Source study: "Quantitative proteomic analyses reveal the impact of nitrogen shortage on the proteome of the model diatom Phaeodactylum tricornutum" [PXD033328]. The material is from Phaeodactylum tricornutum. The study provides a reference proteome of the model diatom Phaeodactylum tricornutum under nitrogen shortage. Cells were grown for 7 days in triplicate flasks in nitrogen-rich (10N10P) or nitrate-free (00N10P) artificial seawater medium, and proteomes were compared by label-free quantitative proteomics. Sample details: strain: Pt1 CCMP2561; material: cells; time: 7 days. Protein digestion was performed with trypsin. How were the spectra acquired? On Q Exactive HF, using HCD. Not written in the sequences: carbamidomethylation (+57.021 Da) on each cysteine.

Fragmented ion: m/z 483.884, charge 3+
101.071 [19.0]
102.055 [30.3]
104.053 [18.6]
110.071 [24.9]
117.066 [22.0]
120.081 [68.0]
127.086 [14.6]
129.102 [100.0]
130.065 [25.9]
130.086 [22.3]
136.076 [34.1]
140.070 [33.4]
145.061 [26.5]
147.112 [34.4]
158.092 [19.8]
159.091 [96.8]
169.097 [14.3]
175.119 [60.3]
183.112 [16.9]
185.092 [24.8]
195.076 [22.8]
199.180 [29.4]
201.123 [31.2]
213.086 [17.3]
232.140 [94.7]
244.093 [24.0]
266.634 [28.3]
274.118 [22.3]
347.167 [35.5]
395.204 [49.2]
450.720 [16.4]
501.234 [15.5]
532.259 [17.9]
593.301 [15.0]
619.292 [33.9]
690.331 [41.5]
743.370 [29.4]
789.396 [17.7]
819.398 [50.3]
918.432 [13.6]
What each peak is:
m/z 175.12: y1 +R
m/z 395.20: y3 +GY
m/z 532.26: y4 +H
m/z 266.63: y4^2+
m/z 619.29: y5 +S
m/z 690.33: y6 +A
m/z 789.40: y7 +V
m/z 918.43: y8 +E
m/z 158.09: y1-NH3
m/z 450.72: y8-H2O^2+
m/z 213.09: b2-H2O
m/z 102.06: a1
m/z 110.07: imm H
m/z 136.08: imm Y
m/z 159.09: imm W
Putative peptide: ETDWEVASHGYR (prob. 99%)
Calculated mass: 1448.6321 Da; Matched intensity: 38%; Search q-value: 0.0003; Protein: NodB homology domain-containing protein (PHATRDRAFT_40052, B7GAC5); Protein positions: 133-144; Organism: Phaeodactylum tricornutum; Precursor neutral mass: 1448.630 Da